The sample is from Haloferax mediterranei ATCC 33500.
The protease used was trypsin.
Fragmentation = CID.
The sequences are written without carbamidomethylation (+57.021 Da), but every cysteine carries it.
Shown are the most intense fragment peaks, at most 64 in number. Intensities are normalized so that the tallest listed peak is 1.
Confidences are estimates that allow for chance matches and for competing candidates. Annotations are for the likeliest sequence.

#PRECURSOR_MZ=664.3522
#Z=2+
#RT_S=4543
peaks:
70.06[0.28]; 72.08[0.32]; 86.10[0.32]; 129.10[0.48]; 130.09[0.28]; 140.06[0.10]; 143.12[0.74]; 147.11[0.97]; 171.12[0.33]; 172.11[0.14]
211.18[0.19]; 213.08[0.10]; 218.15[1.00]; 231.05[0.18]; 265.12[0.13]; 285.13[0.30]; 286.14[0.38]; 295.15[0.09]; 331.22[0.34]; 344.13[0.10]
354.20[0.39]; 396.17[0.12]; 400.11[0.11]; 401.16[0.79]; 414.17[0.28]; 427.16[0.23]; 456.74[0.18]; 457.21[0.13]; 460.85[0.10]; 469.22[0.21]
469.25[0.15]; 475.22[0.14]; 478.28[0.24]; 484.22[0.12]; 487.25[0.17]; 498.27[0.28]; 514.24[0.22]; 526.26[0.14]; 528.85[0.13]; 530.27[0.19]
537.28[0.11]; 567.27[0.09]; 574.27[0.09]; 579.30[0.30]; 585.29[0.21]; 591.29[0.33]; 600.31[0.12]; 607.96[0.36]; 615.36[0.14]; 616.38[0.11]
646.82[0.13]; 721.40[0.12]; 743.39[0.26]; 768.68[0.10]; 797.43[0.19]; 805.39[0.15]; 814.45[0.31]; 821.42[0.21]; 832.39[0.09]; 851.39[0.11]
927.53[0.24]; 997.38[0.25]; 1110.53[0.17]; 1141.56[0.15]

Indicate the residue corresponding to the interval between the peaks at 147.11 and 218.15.
Observed 71.04, residue mass 71.04, matched to alanine (A).

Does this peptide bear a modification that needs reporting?
No.

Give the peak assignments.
{"y1": 147.11, "y2": 218.15, "y3": 331.22, "y5": 615.36, "y7": 814.45, "y8": 927.53, "y10^2": 579.30, "b2": 171.12, "b3": 286.14, "b4": 401.16, "b5": 514.24, "b6": 585.29, "b10": 1110.53, "b11^2": 591.29, "y1-H2O": 129.10, "y1-NH3": 130.09, "y7-NH3": 797.43, "b6-H2O": 567.27, "b8-H2O": 832.39, "a2": 143.12, "int(HF)": 285.13, "int(HFLA)": 469.25, "immonium L/I": 86.10}

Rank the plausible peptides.
- GIDDLAQHFLAK	99%

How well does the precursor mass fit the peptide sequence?
The m/z calculates to 664.3539, so the error is -2.5 ppm.